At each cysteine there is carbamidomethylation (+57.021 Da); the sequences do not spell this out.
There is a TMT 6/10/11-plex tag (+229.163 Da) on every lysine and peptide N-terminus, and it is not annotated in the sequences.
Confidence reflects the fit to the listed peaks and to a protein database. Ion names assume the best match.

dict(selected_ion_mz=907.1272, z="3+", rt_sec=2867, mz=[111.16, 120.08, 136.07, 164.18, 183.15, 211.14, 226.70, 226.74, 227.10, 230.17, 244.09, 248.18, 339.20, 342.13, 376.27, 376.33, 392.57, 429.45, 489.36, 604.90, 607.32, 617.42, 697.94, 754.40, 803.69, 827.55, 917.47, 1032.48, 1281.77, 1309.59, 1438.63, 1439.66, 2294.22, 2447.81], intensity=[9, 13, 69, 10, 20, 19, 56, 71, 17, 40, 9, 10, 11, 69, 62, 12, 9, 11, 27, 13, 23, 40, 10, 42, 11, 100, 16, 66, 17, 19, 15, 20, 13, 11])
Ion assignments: 376.27 = y1; 489.36 = y2; 617.42 = y3; 827.55 = y5; 1281.77 = y9; 607.32 = b3; 754.40 = b4; 917.47 = b5; 1032.48 = b6; 1309.59 = b8; 1438.63 = b9; 183.15 = int(LP-CO); 211.14 = int(LP); 227.10 = int(EP); 244.09 = int(NE); 339.20 = int(PLQ); 342.13 = int(PED); 120.08 = imm. F; 136.07 = imm. Y; 230.17 = tag ion
Top hit: EFTFYDYNEPEDLPLQLK
How sure: firm
Not ruled out: n/a
Modified residues: only the fixed ones | Formula: C122[13C]8H189N23[15N]2O38 | Matched intensity: 72% | Bond coverage: 10 of 17 | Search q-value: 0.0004 | Neutral mass: 2718.360 Da

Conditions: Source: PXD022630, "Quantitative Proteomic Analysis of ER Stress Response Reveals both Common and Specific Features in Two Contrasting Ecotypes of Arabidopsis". The sample material stems from Arabidopsis thaliana. Sample details: material: whole seedlings. Digestion was done with trypsin. For these measurements the instrument was Q Exactive and fragmentation was done by HCD.